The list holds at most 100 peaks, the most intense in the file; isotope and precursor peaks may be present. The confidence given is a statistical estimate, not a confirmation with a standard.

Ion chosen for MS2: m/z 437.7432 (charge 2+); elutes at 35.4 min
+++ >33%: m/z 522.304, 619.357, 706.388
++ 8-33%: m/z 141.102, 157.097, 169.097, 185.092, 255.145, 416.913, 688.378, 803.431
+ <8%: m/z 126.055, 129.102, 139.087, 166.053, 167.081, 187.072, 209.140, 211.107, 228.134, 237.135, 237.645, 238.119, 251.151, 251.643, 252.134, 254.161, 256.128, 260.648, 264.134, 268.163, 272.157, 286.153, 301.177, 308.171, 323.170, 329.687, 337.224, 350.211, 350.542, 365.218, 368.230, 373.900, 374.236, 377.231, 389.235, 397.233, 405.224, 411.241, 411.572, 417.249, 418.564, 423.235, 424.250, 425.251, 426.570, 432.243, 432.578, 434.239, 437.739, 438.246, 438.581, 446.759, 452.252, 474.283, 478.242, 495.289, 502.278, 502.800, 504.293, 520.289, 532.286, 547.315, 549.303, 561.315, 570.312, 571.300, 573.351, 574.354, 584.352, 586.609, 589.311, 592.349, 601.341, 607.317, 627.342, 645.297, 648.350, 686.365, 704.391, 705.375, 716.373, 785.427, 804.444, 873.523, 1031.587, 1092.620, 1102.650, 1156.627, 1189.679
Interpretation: APSPPGLHV
Est. probability: 99%
Formula: C40H63N11O11
Monoisotopic mass: 873.4709 Da
Precursor error: +1.1 ppm
Bond coverage: 6 of 8
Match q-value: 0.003
Organism: Homo sapiens
Neutral mass: 873.472 Da
Assignments: a2 at 141.102 | internal PS-CO at 157.097 | internal PS-H2O at 167.081 | b2 at 169.097 | internal PS at 185.092 | a3 at 228.134 | y2-H2O at 237.135 | b3-H2O at 238.119 | internal LH at 251.151 | internal PPG at 252.134 | y2 at 255.145 | b3 at 256.128 | internal PGL at 268.163 | internal GLH at 308.171 | internal PPGL at 365.218 | y3 at 368.230 | internal PGLH at 405.224 | y4 at 425.251 | internal PPGLH at 502.278 | y5 at 522.304 | internal PSPPGL at 549.303 | y6 at 619.357 | y7-H2O at 688.378 | y7 at 706.388 | y8-H2O at 785.427

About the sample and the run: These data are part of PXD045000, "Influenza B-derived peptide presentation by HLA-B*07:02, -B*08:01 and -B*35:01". The sample is from Homo sapiens. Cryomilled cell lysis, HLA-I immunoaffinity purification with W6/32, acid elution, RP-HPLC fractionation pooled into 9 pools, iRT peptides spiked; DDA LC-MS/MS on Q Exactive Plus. The sample: strain: C1R.B*07:02; material: B-lymphoblastoid cells; genotype: transfected with HLA-B*07:02; treatment: uninfected; extract: HLA class I peptides immunopurified with W6/32 antibody; fraction: pool 4. No enzymatic digestion preceded the measurement of these peptides.